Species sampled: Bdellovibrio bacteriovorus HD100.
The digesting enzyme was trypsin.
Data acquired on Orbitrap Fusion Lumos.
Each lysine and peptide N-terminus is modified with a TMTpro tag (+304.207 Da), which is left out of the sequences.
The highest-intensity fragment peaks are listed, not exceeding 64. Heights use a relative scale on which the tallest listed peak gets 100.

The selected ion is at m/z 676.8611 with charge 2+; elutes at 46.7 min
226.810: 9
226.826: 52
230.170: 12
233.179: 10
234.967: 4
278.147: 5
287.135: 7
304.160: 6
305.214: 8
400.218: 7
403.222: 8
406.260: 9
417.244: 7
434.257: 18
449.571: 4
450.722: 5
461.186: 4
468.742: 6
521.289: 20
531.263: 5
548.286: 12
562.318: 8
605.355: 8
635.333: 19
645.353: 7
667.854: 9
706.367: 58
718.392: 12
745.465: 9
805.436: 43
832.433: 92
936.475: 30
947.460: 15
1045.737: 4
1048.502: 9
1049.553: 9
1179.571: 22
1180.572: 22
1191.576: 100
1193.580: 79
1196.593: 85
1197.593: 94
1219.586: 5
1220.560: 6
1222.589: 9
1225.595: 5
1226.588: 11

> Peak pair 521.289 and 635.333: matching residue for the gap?
With a residue mass of 114.043, asparagine (N) matches the gap of 114.044.

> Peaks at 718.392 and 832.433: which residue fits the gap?
Measured gap 114.041 versus residue mass 114.043: a match to asparagine (N).

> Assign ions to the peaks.
y2 +ER (304.160) | y3 +I (417.244) | y4 +M (548.286) | y6 +AV (718.392) | y7 +N (832.433) | y8 +D (947.460) | b1 +T (406.260) | b2 +D (521.289) | b3 +N (635.333) | b4 +A (706.367) | b5 +V (805.436) | b6 +M (936.475) | b7 +I (1049.553) | y2-NH3 (287.135) | y3-NH3 (400.218) | y4-NH3 (531.263) | p-H2O²⁺ (667.854) | whole tag (305.214)

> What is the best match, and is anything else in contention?
1) TDNAVMIER 99%

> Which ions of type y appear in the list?
y2, y3, y4, y6, y7 and y8.

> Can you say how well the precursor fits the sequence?
The m/z calculates to 676.8618, so the error is -1.0 ppm.

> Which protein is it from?
Endonuclease III (nth, Q6MQ89), residues 166 to 174.

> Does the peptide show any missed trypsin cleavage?
No, none.